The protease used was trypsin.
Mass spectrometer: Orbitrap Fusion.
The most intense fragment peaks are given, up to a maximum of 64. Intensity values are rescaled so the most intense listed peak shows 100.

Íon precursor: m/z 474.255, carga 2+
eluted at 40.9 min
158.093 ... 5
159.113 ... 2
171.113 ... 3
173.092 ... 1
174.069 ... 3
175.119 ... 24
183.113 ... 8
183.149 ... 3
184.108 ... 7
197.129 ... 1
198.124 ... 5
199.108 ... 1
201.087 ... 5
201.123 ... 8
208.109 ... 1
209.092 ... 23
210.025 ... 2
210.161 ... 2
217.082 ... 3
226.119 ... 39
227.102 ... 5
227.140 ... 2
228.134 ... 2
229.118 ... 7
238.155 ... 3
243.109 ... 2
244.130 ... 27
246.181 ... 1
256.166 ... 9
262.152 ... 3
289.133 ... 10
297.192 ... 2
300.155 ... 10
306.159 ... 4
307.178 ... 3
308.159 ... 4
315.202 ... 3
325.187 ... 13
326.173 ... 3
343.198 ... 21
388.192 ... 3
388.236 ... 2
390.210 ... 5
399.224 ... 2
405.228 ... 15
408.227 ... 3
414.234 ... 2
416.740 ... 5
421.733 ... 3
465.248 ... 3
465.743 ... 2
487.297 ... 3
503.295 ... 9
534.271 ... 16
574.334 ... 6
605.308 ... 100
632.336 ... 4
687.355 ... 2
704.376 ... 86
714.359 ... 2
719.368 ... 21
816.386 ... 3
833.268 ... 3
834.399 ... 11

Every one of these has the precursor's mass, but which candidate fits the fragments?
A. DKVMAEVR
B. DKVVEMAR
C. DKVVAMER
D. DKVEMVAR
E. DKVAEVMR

Which one? E, DKVAEVMR.

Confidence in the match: very strong
Fragment ions:
175.119  y1+
306.159  y2+
405.228  y3+
534.271  y4+
605.308  y5+
704.376  y6+
416.740  y7++
244.130  b2+
343.198  b3+
414.234  b4+
158.093  y1-NH3+
289.133  y2-NH3+
687.355  y6-NH3+
408.227  y7-NH3++
226.119  b2-H2O+
227.102  b2-NH3+
325.187  b3-H2O+
326.173  b3-NH3+
199.108  b4-NH3++
315.202  a3+
465.248  prec-H2O++
465.743  prec-NH3++
171.113  int VA
173.092  int AE-CO
201.087  int AE
300.155  int VAE
399.224  int VAEV
Probable co-eluting peptide: LDSELQSR, 2+, precursor 474.24. Ions: b2+ 229.118, y2+ 262.152, y3+ 390.210, y4+ 503.295, y5+ 632.336, y6+ 719.368, y7+ 834.399